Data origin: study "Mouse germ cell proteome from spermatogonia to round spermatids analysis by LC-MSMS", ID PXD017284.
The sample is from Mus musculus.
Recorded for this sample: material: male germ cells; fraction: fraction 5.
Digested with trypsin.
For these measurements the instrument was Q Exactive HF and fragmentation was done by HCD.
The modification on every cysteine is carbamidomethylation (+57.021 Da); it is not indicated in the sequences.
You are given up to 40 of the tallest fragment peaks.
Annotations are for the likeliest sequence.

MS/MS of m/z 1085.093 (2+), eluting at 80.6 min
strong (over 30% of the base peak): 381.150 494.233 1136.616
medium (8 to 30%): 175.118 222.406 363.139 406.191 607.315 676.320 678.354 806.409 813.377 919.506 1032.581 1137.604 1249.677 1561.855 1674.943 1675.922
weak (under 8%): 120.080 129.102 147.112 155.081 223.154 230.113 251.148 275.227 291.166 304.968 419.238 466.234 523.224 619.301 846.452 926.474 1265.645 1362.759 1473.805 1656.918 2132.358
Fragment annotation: y1 +K (147.112), y3 +GS (291.166), y4 +N(deam) (406.191), y6 +NV (619.301), y7 +G (676.320), y8 +H (813.377), y9 +L (926.474), y11 +PL (1136.616), y12 +L (1249.677), y13 +L (1362.759), y15 +AQ (1561.855), y16 +L (1674.943), b3 +DQH (381.150), b4 +I (494.233), b5 +L (607.315), b6 +A (678.354), b7 +Q (806.409), b8 +L (919.506), b9 +L (1032.581), y1-H2O (129.102), y14-NH3 (1473.805), y16-H2O (1656.918), b3-H2O (363.139), internal HI-CO (223.154), internal HI (251.148)
Candidates:
1) DQHILAQLLPLLHGNVN(deam)GSK as its M+1 isotope - 0.90
Calculated monoisotopic mass: 2167.1750 Da
Matched intensity: 81%
Protein match: Chromatin assembly factor 1 subunit A (Chaf1a, Q9QWF0)
Location: 711-730
Taxon: Mus musculus
Precursor neutral mass: 2168.171 Da (M+1 peak)
Order taken from the database: D1-H3, P10-L11, N15-V16, G18-S19